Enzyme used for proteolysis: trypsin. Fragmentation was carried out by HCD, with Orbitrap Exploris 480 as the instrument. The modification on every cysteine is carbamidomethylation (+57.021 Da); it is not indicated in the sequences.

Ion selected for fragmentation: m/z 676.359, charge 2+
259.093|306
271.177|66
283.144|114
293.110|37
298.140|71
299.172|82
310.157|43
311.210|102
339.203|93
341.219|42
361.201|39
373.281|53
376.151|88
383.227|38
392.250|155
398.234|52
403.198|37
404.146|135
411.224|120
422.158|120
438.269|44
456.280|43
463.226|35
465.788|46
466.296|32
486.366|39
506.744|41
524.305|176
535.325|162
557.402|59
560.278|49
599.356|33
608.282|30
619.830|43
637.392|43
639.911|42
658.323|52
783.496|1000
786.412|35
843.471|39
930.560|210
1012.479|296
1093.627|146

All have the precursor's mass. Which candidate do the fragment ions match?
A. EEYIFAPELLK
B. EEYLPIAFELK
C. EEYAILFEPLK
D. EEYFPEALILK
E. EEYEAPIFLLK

Choice D (EEYFPEALILK). The counts of b and y ions that match are 6 for A, 5 for B, 5 for C, 10 for D and 6 for E.

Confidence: 0.99
Fragment matches:
mz,ion
373.28,y3
486.37,y4
557.40,y5
783.50,y7
392.25,y7++
930.56,y8
465.79,y8++
1093.63,y9
259.09,b2
422.16,b3
404.15,b3-H2O
298.14,int PEA
411.22,int PEAL
524.31,int PEALI
637.39,int PEALIL